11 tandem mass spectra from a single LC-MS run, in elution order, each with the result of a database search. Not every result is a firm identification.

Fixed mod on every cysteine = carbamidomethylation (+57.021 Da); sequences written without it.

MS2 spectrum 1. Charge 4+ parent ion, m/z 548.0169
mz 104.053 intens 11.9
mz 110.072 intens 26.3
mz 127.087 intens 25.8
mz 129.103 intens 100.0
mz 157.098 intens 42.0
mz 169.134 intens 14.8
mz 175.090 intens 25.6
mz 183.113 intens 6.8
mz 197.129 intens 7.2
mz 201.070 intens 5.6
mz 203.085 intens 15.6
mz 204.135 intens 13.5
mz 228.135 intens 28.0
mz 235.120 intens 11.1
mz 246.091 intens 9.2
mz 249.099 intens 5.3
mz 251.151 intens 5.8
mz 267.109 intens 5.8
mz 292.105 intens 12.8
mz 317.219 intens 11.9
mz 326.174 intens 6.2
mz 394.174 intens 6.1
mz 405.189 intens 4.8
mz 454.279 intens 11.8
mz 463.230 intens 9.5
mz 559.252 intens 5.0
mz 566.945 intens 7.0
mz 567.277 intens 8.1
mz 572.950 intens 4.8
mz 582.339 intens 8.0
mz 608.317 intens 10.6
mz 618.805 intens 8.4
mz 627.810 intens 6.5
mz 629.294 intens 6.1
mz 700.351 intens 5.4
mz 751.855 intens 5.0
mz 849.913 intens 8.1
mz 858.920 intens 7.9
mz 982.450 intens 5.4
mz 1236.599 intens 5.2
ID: GVAMNPVEHP(ox)HGGGNHQHIGK
Estimated confidence: very low
Close rivals: GVAMNPVEHPH(ox)GGGNHQHIGK - very low; GVAMNPVEHPHGGGNH(ox)QHIGK - very low
Same sequence; the site is what is uncertain.
Matched peaks (first sequence): 104.053 -> immonium M; 110.072 -> immonium H; 129.103 -> a2; 157.098 -> b2; 169.134 -> internal PV-CO; 175.090 -> internal AM-CO; 197.129 -> internal PV; 203.085 -> internal AM; 204.135 -> y2; 228.135 -> b3; 246.091 -> internal MN; 249.099 -> internal EH-H2O; 251.151 -> internal HI; 267.109 -> internal EH; 317.219 -> y3; 326.174 -> internal PVE; 454.279 -> y4; 463.230 -> internal PVEH; 572.950 -> y16^3; 582.339 -> y5; 627.810 -> y12^2; 751.855 -> y14-H2O^2; 849.913 -> y16-H2O^2; 858.920 -> y16^2

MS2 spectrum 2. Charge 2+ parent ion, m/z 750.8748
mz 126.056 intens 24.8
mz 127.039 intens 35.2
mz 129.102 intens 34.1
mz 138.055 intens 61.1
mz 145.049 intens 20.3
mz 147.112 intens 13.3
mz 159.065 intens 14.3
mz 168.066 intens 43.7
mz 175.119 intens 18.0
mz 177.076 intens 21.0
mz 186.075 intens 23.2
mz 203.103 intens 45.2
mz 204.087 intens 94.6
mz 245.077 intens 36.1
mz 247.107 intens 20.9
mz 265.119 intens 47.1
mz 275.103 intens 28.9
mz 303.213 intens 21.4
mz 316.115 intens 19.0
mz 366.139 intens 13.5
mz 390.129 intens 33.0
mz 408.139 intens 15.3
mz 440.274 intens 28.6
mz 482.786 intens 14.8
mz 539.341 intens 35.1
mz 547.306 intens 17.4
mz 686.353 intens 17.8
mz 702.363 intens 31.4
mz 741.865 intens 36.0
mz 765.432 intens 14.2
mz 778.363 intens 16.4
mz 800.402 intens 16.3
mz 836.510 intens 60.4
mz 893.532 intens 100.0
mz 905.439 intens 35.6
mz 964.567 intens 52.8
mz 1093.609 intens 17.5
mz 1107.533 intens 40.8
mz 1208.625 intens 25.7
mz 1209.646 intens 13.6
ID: EYDEAGPSIVHRK
Estimated confidence: high
Matched peaks: 129.102 -> y1-H2O; 147.112 -> y1; 245.077 -> internal DE; 265.119 -> a2; 275.103 -> b2-H2O; 303.213 -> y2; 316.115 -> internal DEA; 390.129 -> b3-H2O; 408.139 -> b3; 440.274 -> y3; 482.786 -> y9^2; 539.341 -> y4; 547.306 -> y10^2; 686.353 -> y12^2; 741.865 -> precursor-H2O^2; 836.510 -> y7; 893.532 -> y8; 964.567 -> y9; 1093.609 -> y10; 1208.625 -> y11

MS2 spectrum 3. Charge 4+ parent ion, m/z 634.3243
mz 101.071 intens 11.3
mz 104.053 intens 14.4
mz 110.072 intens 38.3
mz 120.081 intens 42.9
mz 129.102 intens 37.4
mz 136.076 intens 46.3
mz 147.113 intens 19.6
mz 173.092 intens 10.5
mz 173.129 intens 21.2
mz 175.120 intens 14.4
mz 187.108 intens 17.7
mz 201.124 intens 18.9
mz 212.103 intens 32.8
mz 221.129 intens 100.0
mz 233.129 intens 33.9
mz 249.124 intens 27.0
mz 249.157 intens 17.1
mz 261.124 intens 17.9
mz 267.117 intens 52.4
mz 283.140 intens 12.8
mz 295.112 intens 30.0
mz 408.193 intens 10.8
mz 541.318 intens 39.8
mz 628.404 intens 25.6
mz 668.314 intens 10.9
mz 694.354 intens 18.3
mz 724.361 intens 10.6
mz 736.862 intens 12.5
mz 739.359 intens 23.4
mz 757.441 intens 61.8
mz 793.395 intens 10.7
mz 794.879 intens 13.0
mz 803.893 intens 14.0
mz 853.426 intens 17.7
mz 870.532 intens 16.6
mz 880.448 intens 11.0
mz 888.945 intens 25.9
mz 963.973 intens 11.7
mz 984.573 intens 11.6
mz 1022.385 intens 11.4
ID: EAGAGGLSIAVEGPSKAEVDFEDRK with an M+2 precursor
Estimated confidence: fairly high
Matched peaks: 120.081 -> immonium F; 129.102 -> y1-H2O; 147.113 -> y1; 173.092 -> a2; 694.354 -> y5; 794.879 -> y14-H2O^2; 803.893 -> y14^2; 853.426 -> y15^2; 888.945 -> y16^2

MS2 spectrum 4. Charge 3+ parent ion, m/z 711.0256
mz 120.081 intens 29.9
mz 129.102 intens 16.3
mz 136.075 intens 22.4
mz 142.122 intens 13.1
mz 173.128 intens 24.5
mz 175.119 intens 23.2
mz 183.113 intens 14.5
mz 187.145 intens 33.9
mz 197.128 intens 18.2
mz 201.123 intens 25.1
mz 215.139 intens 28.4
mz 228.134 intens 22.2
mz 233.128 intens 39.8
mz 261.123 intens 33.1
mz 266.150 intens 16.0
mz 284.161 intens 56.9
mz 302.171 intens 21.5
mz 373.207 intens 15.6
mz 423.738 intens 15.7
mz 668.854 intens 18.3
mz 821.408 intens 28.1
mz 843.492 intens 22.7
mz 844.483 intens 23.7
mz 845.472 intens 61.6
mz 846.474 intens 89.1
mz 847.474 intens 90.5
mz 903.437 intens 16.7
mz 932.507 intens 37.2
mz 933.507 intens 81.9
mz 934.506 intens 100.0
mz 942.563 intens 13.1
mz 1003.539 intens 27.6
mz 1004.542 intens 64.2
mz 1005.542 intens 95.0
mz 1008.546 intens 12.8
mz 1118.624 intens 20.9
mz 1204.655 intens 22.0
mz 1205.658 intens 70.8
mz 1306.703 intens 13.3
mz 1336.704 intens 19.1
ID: INPYMSSPCHVEIILAER with an M+2 precursor
Estimated confidence: fairly high
Matched peaks: 136.075 -> immonium Y; 175.119 -> y1; 228.134 -> b2; 668.854 -> y11^2; 843.492 -> y7; 942.563 -> y8; 1336.704 -> y11

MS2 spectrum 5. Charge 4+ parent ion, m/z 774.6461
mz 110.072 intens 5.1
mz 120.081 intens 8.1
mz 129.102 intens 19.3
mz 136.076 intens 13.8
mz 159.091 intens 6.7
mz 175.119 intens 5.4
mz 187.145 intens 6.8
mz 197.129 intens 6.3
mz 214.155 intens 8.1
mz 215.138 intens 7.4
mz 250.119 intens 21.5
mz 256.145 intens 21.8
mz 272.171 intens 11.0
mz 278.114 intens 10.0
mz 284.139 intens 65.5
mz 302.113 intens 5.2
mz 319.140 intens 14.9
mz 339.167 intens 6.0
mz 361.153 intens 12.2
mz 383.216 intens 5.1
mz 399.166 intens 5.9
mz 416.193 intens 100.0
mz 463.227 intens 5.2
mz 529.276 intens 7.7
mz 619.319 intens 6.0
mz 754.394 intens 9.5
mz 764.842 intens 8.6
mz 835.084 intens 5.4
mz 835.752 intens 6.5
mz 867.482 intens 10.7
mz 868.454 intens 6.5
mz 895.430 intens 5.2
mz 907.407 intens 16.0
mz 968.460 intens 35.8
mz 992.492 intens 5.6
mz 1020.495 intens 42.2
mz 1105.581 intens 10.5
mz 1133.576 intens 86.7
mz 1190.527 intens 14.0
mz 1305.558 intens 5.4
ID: NYTLVSGGTDNHLIWVNLKPMEIDAHR with an M+2 precursor
Estimated confidence: low
Matched peaks: 110.072 -> immonium H; 136.076 -> immonium Y; 159.091 -> immonium W; 175.119 -> y1; 250.119 -> a2; 278.114 -> b2; 361.153 -> b3-H2O; 383.216 -> y3; 835.084 -> y22^3; 968.460 -> y8

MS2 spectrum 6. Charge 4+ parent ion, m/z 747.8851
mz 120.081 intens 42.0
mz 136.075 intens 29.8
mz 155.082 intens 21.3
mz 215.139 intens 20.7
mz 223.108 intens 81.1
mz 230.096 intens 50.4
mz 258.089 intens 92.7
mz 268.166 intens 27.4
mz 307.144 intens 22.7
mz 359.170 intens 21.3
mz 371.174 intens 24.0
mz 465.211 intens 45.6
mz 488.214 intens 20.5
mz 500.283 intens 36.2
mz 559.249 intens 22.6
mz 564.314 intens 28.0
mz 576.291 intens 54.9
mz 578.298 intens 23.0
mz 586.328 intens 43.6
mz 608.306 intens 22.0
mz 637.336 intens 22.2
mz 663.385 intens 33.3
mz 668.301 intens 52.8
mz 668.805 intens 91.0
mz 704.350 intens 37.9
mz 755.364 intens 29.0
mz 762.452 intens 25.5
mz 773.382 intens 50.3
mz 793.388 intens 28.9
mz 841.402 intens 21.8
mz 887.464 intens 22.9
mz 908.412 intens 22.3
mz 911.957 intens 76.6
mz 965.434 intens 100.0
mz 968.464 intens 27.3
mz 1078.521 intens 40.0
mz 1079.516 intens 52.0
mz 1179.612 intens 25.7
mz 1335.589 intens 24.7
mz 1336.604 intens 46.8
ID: unassigned

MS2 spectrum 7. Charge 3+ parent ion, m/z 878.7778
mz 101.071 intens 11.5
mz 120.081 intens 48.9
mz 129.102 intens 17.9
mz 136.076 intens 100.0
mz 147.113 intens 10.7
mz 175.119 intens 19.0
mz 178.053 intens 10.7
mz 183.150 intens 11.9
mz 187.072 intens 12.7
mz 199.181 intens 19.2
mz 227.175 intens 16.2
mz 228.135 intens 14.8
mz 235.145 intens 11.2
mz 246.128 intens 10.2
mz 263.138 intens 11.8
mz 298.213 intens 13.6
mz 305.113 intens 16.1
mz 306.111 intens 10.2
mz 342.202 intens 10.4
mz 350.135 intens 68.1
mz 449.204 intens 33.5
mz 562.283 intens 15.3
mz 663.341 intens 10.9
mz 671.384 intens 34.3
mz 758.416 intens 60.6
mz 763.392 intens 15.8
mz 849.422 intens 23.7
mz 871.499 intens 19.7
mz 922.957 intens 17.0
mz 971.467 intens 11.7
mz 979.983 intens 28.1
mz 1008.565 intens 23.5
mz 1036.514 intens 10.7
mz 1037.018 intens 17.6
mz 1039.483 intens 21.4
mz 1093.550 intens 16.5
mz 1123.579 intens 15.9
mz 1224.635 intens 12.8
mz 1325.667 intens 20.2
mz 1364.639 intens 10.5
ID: DAYVLLNFGDSITTDHISPAGSIAR with an M+1 precursor
Estimated confidence: fairly high
Close rivals: DAYVLLN(deam)FGDSITTDHISPAGSIAR - very low
A deamidated peptide is hard to tell from a heavier isotope of the unmodified one.
Matched peaks (first sequence): 120.081 -> immonium F; 136.076 -> immonium Y; 175.119 -> y1; 187.072 -> b2; 199.181 -> internal LL-CO; 227.175 -> internal LL; 228.135 -> internal LN; 235.145 -> internal YV-CO; 263.138 -> internal YV; 350.135 -> b3; 449.204 -> b4; 562.283 -> b5; 663.341 -> y13^2; 671.384 -> y7; 758.416 -> y8; 763.392 -> y15^2; 849.422 -> y17^2; 871.499 -> y9; 922.957 -> y18^2; 971.467 -> y19-NH3^2; 979.983 -> y19^2; 1008.565 -> y10; 1036.514 -> y20^2; 1037.018 -> y20^2 isotope; 1123.579 -> y11; 1224.635 -> y12; 1325.667 -> y13

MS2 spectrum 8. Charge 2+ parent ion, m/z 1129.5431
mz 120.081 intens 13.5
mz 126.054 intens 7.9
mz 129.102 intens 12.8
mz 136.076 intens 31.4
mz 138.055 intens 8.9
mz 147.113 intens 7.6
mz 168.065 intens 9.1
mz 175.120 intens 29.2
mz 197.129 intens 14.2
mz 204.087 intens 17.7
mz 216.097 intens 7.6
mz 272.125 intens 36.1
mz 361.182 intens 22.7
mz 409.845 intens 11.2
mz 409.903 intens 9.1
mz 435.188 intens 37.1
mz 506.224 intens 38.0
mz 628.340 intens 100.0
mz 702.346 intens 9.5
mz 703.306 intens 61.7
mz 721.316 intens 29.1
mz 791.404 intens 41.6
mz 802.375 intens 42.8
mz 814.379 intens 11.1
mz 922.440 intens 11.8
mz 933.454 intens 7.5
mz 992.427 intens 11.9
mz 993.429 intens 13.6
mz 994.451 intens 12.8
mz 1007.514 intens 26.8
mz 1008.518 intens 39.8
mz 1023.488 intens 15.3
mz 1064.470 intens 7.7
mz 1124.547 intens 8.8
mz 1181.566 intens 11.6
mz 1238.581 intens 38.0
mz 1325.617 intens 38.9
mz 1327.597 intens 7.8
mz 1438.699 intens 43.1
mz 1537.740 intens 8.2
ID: (carb)-DLYANTVLSGGTTM(ox)FPGIADR
Estimated confidence: low
Close rivals: (carb)-DLYANTVLSGGTTMFP(ox)GIADR - low
Same sequence; the site is what is uncertain.
Matched peaks (first sequence): 120.081 -> immonium F; 136.076 -> immonium Y; 175.120 -> y1; 216.097 -> internal NT; 272.125 -> b2; 361.182 -> y3; 435.188 -> b3; 506.224 -> b4; 628.340 -> y6; 703.306 -> b6-H2O; 721.316 -> b6; 802.375 -> b7-H2O; 922.440 -> y8; 933.454 -> b8; 1023.488 -> y9; 1124.547 -> y10; 1181.566 -> y11; 1238.581 -> y12; 1325.617 -> y13; 1438.699 -> y14

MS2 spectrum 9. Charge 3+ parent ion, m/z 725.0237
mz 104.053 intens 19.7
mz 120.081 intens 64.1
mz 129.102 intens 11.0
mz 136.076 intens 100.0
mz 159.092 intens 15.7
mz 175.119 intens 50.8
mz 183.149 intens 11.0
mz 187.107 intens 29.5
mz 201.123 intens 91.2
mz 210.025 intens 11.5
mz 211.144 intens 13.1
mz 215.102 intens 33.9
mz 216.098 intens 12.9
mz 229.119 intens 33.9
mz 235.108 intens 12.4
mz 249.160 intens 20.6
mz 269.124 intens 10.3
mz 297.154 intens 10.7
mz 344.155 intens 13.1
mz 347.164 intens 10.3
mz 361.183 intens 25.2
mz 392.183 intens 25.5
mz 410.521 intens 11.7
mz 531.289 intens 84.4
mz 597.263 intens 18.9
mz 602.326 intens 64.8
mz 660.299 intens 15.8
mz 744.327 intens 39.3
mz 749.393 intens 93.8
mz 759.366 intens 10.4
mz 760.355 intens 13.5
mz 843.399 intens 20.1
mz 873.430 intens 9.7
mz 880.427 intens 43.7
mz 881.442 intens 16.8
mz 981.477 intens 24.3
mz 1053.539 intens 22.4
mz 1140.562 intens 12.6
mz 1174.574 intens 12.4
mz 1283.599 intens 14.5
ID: DLYANTVLSGGTTMFAGIADR
Estimated confidence: medium
Matched peaks: 104.053 -> immonium M; 120.081 -> immonium F; 136.076 -> immonium Y; 175.119 -> y1; 201.123 -> a2; 216.098 -> internal NT; 229.119 -> b2; 235.108 -> internal YA; 344.155 -> y3-NH3; 361.183 -> y3; 392.183 -> b3; 531.289 -> y5; 602.326 -> y6; 660.299 -> b6-H2O; 749.393 -> y7; 759.366 -> b7-H2O; 760.355 -> b7-NH3; 873.430 -> b8-NH3; 880.427 -> y8; 981.477 -> y9; 1174.574 -> b12-H2O; 1283.599 -> y13

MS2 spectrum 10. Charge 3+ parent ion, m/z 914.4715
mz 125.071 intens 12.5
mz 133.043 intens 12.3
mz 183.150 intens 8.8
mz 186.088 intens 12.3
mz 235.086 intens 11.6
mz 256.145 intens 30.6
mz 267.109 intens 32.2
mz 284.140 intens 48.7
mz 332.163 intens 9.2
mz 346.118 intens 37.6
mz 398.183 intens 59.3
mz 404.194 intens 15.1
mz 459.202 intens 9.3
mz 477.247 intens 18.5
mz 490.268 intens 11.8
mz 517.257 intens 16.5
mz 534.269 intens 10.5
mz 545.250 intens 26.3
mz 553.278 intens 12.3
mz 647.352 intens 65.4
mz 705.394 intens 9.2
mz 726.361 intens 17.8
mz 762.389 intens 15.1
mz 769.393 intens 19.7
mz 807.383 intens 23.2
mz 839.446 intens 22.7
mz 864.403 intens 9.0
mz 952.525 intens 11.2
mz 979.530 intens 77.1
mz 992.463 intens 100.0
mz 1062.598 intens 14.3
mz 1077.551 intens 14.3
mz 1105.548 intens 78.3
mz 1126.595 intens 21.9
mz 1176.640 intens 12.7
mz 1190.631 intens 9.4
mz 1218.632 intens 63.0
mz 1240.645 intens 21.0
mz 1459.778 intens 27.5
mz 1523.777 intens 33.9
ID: HE(me)PVGICGQIIPWNFPINM(ox)FTLK
Estimated confidence: very low
Matched peaks: 133.043 -> immonium C(cam); 186.088 -> internal GQ; 256.145 -> internal PW-CO; 284.140 -> internal PW; 346.118 -> internal CGQ; 398.183 -> internal PWN; 404.194 -> b7^2; 459.202 -> internal ICGQ; 477.247 -> b4; 490.268 -> y8^2; 534.269 -> b5; 545.250 -> internal PWNF; 553.278 -> b10^2; 647.352 -> b6; 705.394 -> y6-CH4SO; 762.389 -> y12^2; 769.393 -> y6; 807.383 -> b7; 864.403 -> b8; 979.530 -> y8; 992.463 -> b9; 1062.598 -> y9-CH4SO; 1077.551 -> a10; 1105.548 -> b10; 1126.595 -> y9; 1176.640 -> y10-CH4SO; 1190.631 -> a11; 1218.632 -> b11; 1240.645 -> y10; 1459.778 -> y12-CH4SO; 1523.777 -> y12

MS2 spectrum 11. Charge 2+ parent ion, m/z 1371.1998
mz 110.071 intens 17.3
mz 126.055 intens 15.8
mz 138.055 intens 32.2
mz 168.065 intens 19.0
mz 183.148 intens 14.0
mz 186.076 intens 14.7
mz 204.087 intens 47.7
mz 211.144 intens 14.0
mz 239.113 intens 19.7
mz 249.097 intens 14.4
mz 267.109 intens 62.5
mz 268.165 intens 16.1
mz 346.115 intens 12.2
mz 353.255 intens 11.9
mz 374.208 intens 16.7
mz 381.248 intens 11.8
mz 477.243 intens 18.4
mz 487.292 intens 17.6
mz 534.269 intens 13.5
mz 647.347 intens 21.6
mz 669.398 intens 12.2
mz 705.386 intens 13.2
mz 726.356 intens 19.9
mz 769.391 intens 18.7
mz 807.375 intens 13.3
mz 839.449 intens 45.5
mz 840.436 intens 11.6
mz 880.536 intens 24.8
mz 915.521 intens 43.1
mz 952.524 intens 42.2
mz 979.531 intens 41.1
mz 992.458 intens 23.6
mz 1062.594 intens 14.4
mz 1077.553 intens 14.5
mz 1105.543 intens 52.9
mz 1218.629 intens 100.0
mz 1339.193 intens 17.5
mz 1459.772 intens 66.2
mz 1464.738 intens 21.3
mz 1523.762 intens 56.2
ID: unidentified

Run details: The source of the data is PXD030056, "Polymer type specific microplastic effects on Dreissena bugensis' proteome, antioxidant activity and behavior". This sample is of Dreissena rostriformis bugensis origin. Recorded for this sample: material: digestive gland. The proteins were cleaved with trypsin. The spectra were recorded on Q Exactive HF-X.